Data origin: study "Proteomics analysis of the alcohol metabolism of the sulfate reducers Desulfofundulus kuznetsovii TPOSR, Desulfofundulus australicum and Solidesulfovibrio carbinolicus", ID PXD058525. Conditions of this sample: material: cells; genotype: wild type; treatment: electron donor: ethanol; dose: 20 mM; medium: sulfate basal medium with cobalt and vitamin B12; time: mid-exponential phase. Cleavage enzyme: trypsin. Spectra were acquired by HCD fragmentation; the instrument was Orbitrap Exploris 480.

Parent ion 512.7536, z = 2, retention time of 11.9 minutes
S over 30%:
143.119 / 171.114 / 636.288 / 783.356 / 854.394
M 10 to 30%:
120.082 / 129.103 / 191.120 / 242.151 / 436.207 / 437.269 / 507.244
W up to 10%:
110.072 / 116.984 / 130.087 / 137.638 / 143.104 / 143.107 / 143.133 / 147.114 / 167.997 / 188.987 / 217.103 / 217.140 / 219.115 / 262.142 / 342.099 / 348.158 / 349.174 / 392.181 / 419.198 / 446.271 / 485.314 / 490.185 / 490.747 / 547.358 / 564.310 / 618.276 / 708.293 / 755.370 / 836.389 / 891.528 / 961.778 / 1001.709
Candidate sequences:
1. AVAFEASSDK (confidence 0.99)
Modified residues: none | Formula: C44H69N11O17 | Bonds covered: 8 of 9 | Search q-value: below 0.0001 | Protein match: Riboflavin biosynthesis protein RibBA (ribBA, A0A4P6HU99) | Location: 224-233 | Order not shown by the fragments: A1-V2
Annotation: 120.082 -> immonium F, 129.103 -> y1-H2O, 130.087 -> y1-NH3, 143.119 -> a2, 147.114 -> y1, 171.114 -> b2, 191.120 -> internal AF-CO, 219.115 -> internal AF, 242.151 -> b3, 262.142 -> y2, 348.158 -> internal AFE, 349.174 -> y3, 392.181 -> y7^2, 419.198 -> internal AFEA, 436.207 -> y4, 507.244 -> y5, 618.276 -> y6-H2O, 636.288 -> y6, 783.356 -> y7, 836.389 -> y8-H2O, 854.394 -> y8